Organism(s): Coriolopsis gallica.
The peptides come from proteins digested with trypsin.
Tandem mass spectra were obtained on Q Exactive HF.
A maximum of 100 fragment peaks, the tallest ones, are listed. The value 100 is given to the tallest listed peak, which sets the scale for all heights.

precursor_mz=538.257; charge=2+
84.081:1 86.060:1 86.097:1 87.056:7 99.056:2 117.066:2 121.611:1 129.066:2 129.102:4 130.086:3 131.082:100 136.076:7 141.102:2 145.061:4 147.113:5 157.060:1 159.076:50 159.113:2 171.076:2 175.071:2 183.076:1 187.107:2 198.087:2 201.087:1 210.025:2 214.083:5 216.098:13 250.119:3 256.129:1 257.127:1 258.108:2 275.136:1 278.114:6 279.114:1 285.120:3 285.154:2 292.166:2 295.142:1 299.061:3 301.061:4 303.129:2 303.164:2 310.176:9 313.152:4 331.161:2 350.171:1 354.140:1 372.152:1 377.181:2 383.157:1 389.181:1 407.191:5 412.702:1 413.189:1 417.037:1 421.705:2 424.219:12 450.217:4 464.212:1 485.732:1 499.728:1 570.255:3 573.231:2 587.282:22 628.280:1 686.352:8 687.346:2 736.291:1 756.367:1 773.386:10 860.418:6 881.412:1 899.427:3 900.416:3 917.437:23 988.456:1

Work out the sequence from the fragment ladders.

Precursor m/z 538.257 at 2+ works out to 1074.499 Da neutral mass.

Take water plus a proton (19.018) as the start and read the y series from the C-terminus:
y1 147.113: +128.095 = K
y2 310.176: +163.063 = Y
y3 424.219: +114.043 = N
y4 587.282: +163.063 = Y
y5 686.352: +99.070 = V
y6 773.386: +87.034 = S
y7 860.418: +87.032 = S
y8 917.437: +57.019 = G
Gap from the last y ion to MH+: 158.07 = a gap consistent with A + S, or G + T

b series | from N-terminus | start H+ (1.007):
b2 159.076: +158.069 = a gap consistent with A + S, or G + T
b3 216.098: +57.022 = G
b4 303.129: +87.031 = S

These singly charged ions give only part of the sequence: [158.069]GSSVYNYK.

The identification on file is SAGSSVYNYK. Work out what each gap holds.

SA weighs 158.069, for the gap of 158.069.
Whole peptide: calculated 1074.498 Da, measured 1074.499.

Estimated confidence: 0.99
Labelled peaks:
* 131.082 = a(2)
* 159.076 = b(2)
* 917.437 = y(8)
* 587.282 = y(4)
* 216.098 = b(3)
* 424.219 = y(3)
* 773.386 = y(6)
* 310.176 = y(2)
* 686.352 = y(5)
* 87.056 = imm N
* 136.076 = imm Y
* 278.114 = int(YN)
* 860.418 = y(7)
* 147.113 = y(1)
* 407.191 = y(3)-NH3
* 450.217 = y(8)-H2O++
* 145.061 = int(GS)
* 129.102 = y(1)-H2O
* 250.119 = int(YN-CO)
* 899.427 = y(8)-H2O
* 570.255 = y(4)-NH3
* 130.086 = y(1)-NH3
* 285.120 = b(4)-H2O
* 900.416 = y(8)-NH3
* 687.346 = y(5) 13C
* 331.161 = int(GSSV)
* 129.066 = int(AG)
* 377.181 = int(VYN)
* 421.705 = y(7)-H2O++
* 198.087 = b(3)-H2O
* 159.113 = int(SV-CO)
* 117.066 = int(GS-CO)
* 292.166 = y(2)-H2O
* 187.107 = int(SV)
* 175.071 = int(SS)
* 303.129 = b(4)
* 84.081 = imm K-NH3
* 372.152 = b(5)-H2O
* 157.060 = int(SS-H2O)
* 485.732 = y(9)-H2O++
* 275.136 = a(4)
* 350.171 = int(SVY)
* 464.212 = int(SVYN)
* 279.114 = int(YN) 13C